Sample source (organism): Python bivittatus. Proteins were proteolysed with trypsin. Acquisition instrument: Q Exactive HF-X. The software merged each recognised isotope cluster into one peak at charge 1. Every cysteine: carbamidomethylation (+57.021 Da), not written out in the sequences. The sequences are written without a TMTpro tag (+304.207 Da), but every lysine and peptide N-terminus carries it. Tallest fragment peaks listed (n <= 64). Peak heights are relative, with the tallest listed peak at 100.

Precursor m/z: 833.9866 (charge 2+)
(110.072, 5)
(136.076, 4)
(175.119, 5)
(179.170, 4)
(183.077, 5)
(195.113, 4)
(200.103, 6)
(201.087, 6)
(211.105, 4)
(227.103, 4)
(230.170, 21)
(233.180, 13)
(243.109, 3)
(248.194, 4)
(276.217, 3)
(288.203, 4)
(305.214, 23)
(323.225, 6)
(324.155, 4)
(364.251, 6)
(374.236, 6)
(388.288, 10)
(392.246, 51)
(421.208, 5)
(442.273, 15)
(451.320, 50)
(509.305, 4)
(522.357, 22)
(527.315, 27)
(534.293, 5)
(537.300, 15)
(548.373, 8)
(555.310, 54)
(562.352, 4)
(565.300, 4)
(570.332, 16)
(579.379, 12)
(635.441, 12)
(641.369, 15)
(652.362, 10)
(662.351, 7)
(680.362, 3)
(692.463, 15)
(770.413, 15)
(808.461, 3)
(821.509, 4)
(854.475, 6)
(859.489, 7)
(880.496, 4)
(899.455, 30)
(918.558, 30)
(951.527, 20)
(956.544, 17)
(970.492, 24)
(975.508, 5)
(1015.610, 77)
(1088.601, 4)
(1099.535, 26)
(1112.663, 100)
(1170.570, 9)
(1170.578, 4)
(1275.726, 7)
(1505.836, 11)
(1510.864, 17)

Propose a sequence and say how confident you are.
SYPPPELQK (99%)

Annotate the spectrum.
136.08 → Imm-Y
195.11 → int. PP
227.10 → int. PE
305.21 → cleaved tag
324.16 → int. PPE
364.25 → a1
392.25 → b1
421.21 → int. PPPE
451.32 → y1
527.32 → a2
534.29 → int. PPPEL
537.30 → b2-H2O
555.31 → b2
562.35 → y2-NH3
565.30 → int. PPELQ
579.38 → y2
652.36 → b3
662.35 → int. PPPELQ
692.46 → y3
821.51 → y4
918.56 → y5
975.51 → b6
1015.61 → y6
1088.60 → b7
1112.66 → y7
1275.73 → y8

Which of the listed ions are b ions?
b1, b2, b3, b6 and b7.